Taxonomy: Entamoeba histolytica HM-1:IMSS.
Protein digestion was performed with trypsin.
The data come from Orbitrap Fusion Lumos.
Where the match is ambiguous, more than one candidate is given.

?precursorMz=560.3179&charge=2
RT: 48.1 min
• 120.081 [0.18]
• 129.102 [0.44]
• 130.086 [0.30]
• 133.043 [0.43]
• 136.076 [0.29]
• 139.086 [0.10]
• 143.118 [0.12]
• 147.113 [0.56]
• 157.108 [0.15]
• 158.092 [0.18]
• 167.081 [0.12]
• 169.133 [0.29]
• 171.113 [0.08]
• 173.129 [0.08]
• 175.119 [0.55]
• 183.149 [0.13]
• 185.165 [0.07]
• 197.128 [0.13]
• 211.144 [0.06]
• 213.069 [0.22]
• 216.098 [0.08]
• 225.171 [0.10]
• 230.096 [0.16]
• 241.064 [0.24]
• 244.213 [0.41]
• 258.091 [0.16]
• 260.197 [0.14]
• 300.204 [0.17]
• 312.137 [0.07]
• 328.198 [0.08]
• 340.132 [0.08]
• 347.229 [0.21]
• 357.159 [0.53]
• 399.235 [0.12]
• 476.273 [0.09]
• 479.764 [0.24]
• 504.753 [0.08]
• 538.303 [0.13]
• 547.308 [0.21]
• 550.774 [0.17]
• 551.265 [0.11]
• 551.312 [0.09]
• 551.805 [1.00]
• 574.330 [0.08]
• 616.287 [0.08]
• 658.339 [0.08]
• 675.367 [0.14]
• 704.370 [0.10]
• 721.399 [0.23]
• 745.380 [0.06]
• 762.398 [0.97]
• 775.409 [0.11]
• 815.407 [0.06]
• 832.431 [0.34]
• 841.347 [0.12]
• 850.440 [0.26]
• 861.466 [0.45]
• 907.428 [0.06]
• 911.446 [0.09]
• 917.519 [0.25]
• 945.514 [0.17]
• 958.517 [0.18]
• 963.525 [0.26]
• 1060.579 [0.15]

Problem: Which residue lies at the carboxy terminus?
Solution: Residue: arginine (R).

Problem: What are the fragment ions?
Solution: 175.119 -> y1 +R, 574.330 -> y6, 721.399 -> y7 +F, 850.440 -> y8 +E, 963.525 -> y9 +I, 399.235 -> b3 +RIE, 704.370 -> b6 +FGT, 775.409 -> b7 +A, 832.431 -> b8 +G, 945.514 -> b9 +L, 157.108 -> y1-H2O, 158.092 -> y1-NH3, 328.198 -> y3-NH3, 815.407 -> b8-NH3, 917.519 -> a9, 551.312 -> prec-H2O++, 551.805 -> prec-NH3++, 120.081 -> imm. F

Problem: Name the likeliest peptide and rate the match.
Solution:
  RIEFGTAGLR (99%)

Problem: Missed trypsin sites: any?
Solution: Missed sites: 1, after R1.

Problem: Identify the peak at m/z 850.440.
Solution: The signal at m/z 850.440 corresponds to y8, namely the last 8 residues (EFGTAGLR), charge 1+.

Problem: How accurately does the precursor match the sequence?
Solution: The theoretical m/z is 560.3171, which gives an error of +1.4 ppm.